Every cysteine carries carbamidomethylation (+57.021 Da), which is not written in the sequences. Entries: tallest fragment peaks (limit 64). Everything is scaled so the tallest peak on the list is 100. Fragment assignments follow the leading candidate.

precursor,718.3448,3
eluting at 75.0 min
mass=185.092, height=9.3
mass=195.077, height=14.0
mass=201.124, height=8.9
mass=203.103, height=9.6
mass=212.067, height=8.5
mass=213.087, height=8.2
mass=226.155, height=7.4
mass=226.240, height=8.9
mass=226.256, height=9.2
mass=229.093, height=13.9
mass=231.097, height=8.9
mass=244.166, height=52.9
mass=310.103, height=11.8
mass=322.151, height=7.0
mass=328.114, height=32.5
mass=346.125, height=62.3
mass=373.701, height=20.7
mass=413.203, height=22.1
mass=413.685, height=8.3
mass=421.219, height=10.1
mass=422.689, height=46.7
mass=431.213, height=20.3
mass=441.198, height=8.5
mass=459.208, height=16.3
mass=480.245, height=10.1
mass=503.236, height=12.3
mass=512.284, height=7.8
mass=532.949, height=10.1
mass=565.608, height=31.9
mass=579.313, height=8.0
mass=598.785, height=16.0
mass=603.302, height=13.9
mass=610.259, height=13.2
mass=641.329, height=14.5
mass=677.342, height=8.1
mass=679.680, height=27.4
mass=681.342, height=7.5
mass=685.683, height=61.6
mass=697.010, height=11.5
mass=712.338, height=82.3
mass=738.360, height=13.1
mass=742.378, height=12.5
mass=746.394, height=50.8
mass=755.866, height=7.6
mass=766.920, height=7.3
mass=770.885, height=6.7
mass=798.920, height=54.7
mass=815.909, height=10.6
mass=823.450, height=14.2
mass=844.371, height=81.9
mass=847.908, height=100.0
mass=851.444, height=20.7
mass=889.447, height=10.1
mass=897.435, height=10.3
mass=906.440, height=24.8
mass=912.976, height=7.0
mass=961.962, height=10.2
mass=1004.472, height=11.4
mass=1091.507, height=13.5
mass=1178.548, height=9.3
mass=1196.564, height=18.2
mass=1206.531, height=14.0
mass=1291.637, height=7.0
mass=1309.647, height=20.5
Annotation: y16^2+ = 847.908; precursor-18^3+ = 712.338; y8 = 844.371; b3 = 346.125; precursor-98^3+ = 685.683; y16-98^2+ = 798.920; y2 = 244.166; y8-98 = 746.394; y8^2+ = 422.689; b3-18 = 328.114; b18-98^2+ = 906.440; internal DIPS = 413.203; y8-98^2+ = 373.701; b12 = 1309.647; b8-18^2+ = 431.213; b11 = 1196.564; b4 = 459.208; b11^2+ = 598.785; y17^3+ = 603.302; y6 = 610.259; precursor-64^3+ = 697.010; y16-64^2+ = 815.909; y18^2+ = 961.962; internal PSHV = 421.219; a2 = 203.103; b11-18 = 1178.548; internal PS = 185.092; b2 = 231.097; b4-18 = 441.198; y8-18^2+ = 413.685; b2-18 = 213.087; y6-98 = 512.284; y14^2+ = 755.866; internal PSHVLM(+15.99) = 681.342; y2-18 = 226.155; b12-18 = 1291.637; internal PSH = 322.151; y18-98^2+ = 912.976
ID: ETDIPSHVLM(+15.99)GIPHGAAS(+79.97)PK
Reliability: highly likely
PTMs: oxidation on M10 and phosphorylation on S18 | Formula: C90H146N25O32PS | Theoretical neutral mass: 2152.0024 Da | Share of listed intensity explained: 74% | Bonds covered: 8 of 19 | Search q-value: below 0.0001 | Measured neutral mass: 2152.013 Da
Likely also present: NNDSDFYVDFAK (2+), giving b2 = 229.093; y4 = 480.245; y5 = 579.313; y6 = 742.378; y7 = 889.447; y8 = 1004.472; y9 = 1091.507; y10 = 1206.531

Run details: Sample: Arabidopsis thaliana. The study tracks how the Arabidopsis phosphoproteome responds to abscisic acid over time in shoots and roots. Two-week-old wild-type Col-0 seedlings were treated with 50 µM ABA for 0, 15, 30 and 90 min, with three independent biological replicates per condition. Conditions of this sample: strain: Col-0; genotype: wild type; material: shoot; treatment: abscisic acid (ABA); dose: 50 µM; time: 90 min; extract: phosphopeptide enrichment (HAMMOC). Digested with trypsin. Fragment spectra were generated by HCD and measured on Q Exactive.